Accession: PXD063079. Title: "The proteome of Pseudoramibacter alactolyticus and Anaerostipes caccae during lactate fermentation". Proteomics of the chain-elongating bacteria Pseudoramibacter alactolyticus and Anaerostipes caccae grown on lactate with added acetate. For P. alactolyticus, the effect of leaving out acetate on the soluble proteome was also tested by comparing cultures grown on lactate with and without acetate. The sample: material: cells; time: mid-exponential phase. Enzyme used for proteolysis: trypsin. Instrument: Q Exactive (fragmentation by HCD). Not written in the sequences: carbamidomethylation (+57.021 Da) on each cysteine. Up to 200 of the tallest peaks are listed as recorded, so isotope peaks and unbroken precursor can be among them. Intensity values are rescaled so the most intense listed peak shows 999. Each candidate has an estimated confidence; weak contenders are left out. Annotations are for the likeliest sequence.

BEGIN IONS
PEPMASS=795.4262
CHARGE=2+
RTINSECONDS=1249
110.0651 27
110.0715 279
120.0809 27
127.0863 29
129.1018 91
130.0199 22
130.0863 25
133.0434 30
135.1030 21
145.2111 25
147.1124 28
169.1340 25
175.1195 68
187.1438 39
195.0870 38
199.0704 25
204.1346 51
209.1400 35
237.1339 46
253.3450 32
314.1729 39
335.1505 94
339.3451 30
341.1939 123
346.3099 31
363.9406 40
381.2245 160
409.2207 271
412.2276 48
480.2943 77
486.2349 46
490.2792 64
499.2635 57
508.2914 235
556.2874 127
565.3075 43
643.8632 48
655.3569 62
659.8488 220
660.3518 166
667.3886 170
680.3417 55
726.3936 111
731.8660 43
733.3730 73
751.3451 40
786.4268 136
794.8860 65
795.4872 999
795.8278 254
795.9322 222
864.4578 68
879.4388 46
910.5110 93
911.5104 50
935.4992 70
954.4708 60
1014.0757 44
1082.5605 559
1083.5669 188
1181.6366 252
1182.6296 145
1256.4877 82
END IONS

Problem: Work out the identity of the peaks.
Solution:
y12	1082.56
Imm-H	110.07
b4	409.22
y13	1181.64
b5	508.29
y14 2+	659.85
y12 13C	1083.57
y14 2+ 13C	660.35
a4	381.22
y13 13C	1182.63
parent-H2O 2+	786.43
y6	556.29
y3	341.19
y8	726.39
y10	910.51
y1-H2O	129.10
a5	480.29
b8-H2O	733.37
b10	935.50
b9	864.46
b5-H2O	490.28
y7	655.36
y5	499.26
b7	680.34
y2	204.13
y10 13C	911.51
y4	412.23
int(HV)	237.13
b6	565.31
int(HG)	195.09
int(HV-CO)	209.14
y1	147.11
y1-NH3	130.09

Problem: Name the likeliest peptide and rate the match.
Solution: GTLHVGDAIAVGSAHGK, high

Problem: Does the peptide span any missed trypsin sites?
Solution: No missed cleavages.

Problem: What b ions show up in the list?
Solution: b4, b5, b6, b7, b9 and b10.